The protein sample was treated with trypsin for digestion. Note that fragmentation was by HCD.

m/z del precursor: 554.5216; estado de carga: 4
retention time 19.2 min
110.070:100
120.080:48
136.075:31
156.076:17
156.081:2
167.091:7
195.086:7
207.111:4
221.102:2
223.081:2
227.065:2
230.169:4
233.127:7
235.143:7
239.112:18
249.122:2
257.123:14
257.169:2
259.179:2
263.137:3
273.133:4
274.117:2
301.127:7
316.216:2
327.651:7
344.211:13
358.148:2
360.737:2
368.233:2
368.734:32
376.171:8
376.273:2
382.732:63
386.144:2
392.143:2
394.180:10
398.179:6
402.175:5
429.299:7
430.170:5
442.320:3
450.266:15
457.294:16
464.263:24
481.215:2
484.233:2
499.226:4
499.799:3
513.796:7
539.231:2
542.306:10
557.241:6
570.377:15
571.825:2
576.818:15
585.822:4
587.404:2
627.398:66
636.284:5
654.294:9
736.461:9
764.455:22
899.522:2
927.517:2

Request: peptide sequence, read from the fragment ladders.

Precursor record: m/z 554.5216 | charge 4+ | neutral mass 2214.057 Da.

With water plus a proton (19.018) as the starting point, the y ladder from the C-terminus reads:
y1 156.076: +137.058 = H
y2 257.123: +101.047 = T
y3 394.180: +137.057 = H
y4 557.241: +163.061 = Y
y5 654.294: +97.053 = P
MH+ minus the last y ion: 1560.77 = an open gap

b ladder from the N-terminus, baseline proton = 1.007:
b1 344.211: +343.204 = N with the terminal +229.16
b2 457.294: +113.083 = L/I
b3 570.377: +113.083 = L/I
b4 627.398: +57.021 = G
b5 764.455: +137.057 = H
b6 927.517: +163.062 = Y

From b 927.517, y 654.294 and the neutral mass: 634.26 = an open gap

Partial sequence: [TMT6plex]-NLLGHY{634.26}PYHTH. L = Leu or Ile.

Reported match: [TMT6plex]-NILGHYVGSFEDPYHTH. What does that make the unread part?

634.26 Da is VGSFED, whose residues add up to 634.260.
The peptide's calculated mass is 2214.070 Da.

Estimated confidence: confident, 99%
Fragment annotation: 110.070 immonium H; 627.398 b4; 382.732 b5++; 120.080 immonium F; 136.075 immonium Y; 464.263 b6++; 764.455 b5; 239.112 y2-H2O; 156.076 y1; 457.294 b2; 570.377 b3; 576.818 b9-H2O++; 257.123 y2; 344.211 b1; 394.180 y3; 542.306 b8++; 736.461 a5; 654.294 y5; 376.171 y3-H2O; 195.086 int(GH); 513.796 b7++; 167.091 int(GH-CO); 301.127 int(HY); 235.143 int(YV-CO); 327.651 y5++; 429.299 a2; 557.241 y4; 398.179 int(PYH); 402.175 int(YHT); 636.284 y5-H2O; 499.226 int(PYHT); 230.169 whole tag; 585.822 b9++; 273.133 int(HY-CO); 263.137 int(YV); 358.148 int(GHY); 539.231 y4-H2O; 392.143 int(FED); 316.216 a1; 899.522 a6; 927.517 b6